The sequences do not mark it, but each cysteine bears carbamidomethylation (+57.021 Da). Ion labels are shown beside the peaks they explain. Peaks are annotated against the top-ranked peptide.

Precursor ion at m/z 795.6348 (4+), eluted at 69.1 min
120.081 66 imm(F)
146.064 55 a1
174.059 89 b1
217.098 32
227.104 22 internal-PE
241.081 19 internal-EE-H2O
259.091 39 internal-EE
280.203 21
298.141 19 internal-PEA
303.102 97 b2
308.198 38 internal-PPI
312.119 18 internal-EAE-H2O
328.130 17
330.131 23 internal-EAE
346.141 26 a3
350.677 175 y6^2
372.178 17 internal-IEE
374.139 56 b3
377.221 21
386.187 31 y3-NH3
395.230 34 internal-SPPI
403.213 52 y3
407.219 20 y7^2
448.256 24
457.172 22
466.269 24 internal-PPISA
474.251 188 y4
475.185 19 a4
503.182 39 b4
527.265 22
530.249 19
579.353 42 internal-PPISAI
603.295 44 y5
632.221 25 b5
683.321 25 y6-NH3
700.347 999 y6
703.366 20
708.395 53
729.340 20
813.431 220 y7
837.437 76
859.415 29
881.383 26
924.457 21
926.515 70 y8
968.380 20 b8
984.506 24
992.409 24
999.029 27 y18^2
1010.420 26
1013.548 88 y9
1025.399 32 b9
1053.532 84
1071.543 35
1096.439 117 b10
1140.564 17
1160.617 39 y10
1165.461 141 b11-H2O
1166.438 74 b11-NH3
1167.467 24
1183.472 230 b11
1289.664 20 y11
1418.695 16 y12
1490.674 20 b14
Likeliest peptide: [Acetyl]-MEAEEAQHGASPPISAIEEFSIIPEAPMR
Conf.: almost certain
Formula: C138H215N35O47S2 | Protein match: Rho guanine nucleotide exchange factor 35 (ARHGEF35, A5YM69) | Protein positions: 1-29 | Neutral mass: 3178.510 Da | Order not shown by the fragments: A6-H8, P12-I14, S15-I17, P27-R29

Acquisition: Taxon: Homo sapiens. Digestion of the proteins employed trypsin. The peptide ions were fragmented by HCD.